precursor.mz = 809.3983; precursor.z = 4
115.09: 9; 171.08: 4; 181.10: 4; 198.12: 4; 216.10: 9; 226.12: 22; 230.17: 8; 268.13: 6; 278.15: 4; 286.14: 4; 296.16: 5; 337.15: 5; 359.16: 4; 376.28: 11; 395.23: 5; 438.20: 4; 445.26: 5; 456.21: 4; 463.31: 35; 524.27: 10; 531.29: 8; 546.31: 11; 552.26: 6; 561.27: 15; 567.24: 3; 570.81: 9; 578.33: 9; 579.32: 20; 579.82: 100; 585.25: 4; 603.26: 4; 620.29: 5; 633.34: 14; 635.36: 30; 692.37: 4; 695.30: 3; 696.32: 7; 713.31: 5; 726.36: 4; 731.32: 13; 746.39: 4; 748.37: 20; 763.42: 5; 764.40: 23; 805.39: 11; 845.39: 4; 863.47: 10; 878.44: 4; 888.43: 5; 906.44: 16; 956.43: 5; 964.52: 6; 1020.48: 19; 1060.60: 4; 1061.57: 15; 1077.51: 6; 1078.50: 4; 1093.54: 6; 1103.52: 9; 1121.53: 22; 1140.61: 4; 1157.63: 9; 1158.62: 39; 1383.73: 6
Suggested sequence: (+229.16)-NTTSN(+0.98)GTNTPSTSTEQPQPPTVEGN(+0.98)SK(+229.16)
Assignment confidence: high, 99%
Close rivals: none found
Mods: a TMT 6/10/11-plex tag on the N-terminus, deamidation on N5, deamidation on N25 and a TMT 6/10/11-plex tag on K27; Formula: C127[13C]8H218N34[15N]2O55; Calculated mass: 3233.5577 Da; Error: +2.0 ppm; Source protein: Ribosome maturation protein SDO1 (CTHT_0026450, G0S6J6); Location: 156-182; Taxon: Chaetomium thermophilum; Observed mass: 3233.564 Da; Residues whose order the peaks leave open: N1-T2, P10-Q16, P17-Q18
Peak assignments: 376.28 y1; 463.31 y2; 578.33 y3; 635.36 y4; 764.40 y5; 863.47 y6; 964.52 y7; 1061.57 y8; 531.29 y8++; 1158.62 y9; 579.82 y9++; 1383.73 y11; 692.37 y11++; 445.26 b2; 546.31 b3; 633.34 b4; 748.37 b5; 805.39 b6; 906.44 b7; 1020.48 b8; 1121.53 b9; 746.39 y5-H2O; 1140.61 y9-H2O; 570.81 y9-H2O++; 888.43 b7-H2O; 1103.52 b9-H2O; 878.44 a7; 1093.54 a9; 198.12 QP-CO internal; 216.10 TN internal; 226.12 QP internal; 268.13 TPS-H2O internal; 278.15 PPT-H2O internal; 286.14 TPS internal; 296.16 PPT internal; 359.16 TEQ internal; 395.23 PPTV internal; 456.21 TEQP internal; 524.27 PPTVE internal; 603.26 PSTSTE internal; 230.17 tag ion

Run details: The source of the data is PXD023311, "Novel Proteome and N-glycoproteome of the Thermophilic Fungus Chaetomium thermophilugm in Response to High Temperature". Sample: Thermochaetoides thermophila. The sample: strain: CGMCC 3.17990; material: mycelium; medium: CCM medium; time: 3 days growth; temperature: 30, 50 and 55 °C mixed in one TMT set; fraction: 1. Protease: trypsin. Recorded with HCD fragmentation (instrument: Q Exactive Plus).